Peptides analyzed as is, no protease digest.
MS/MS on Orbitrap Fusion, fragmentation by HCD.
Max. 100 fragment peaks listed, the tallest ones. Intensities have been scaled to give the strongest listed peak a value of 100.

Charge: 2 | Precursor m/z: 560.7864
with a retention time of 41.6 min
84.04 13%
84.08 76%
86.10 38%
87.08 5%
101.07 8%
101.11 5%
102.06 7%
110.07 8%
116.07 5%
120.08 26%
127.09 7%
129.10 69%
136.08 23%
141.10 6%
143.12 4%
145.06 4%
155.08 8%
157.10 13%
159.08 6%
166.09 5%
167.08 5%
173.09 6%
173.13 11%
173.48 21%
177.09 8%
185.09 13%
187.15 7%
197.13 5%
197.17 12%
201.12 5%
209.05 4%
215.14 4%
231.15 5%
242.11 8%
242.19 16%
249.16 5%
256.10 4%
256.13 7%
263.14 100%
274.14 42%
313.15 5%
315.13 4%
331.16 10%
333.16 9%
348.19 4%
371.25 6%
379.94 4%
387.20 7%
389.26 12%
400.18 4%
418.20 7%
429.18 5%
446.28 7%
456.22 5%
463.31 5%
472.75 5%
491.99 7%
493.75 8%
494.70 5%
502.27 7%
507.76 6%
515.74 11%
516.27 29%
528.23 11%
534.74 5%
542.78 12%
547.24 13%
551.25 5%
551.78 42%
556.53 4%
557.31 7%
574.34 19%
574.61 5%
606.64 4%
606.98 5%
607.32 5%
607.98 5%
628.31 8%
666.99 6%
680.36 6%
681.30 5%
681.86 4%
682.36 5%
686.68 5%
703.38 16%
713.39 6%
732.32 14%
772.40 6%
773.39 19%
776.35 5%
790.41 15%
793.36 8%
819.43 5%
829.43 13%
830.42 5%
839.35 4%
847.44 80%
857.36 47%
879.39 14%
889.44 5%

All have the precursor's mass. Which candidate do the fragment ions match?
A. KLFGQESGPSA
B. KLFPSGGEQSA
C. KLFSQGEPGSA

(A)
Compare the matched b and y ions: 16 for A, 7 for B and 9 for C.

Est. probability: 0.99
Ions assigned: 177.09: y2, 274.14: y3, 331.16: y4, 418.20: y5, 547.24: y6, 732.32: y8, 879.39: y9, 242.19: b2, 389.26: b3, 446.28: b4, 574.34: b5, 703.38: b6, 790.41: b7, 847.44: b8, 472.75: b9^2, 516.27: b10^2, 159.08: y2-18, 256.13: y3-18, 313.15: y4-18, 400.18: y5-18, 371.25: b3-18, 557.31: b5-17, 772.40: b7-18, 773.39: b7-17, 387.20: b7-17^2, 829.43: b8-18, 830.42: b8-17, 507.76: b10-17^2, 101.11: a1, 551.78: prec-18^2, 127.09: int(GP-28), 145.06: int(SG), 155.08: int(GP), 157.10: int(PS-28), 167.08: int(PS-18), 185.09: int(PS), 242.11: int(SGP), 315.13: int(GQE), 333.16: int(FGQ), 84.04: imm E-18, 84.08: imm K-17, 86.10: imm L/I, 101.07: imm Q, 102.06: imm E, 120.08: imm F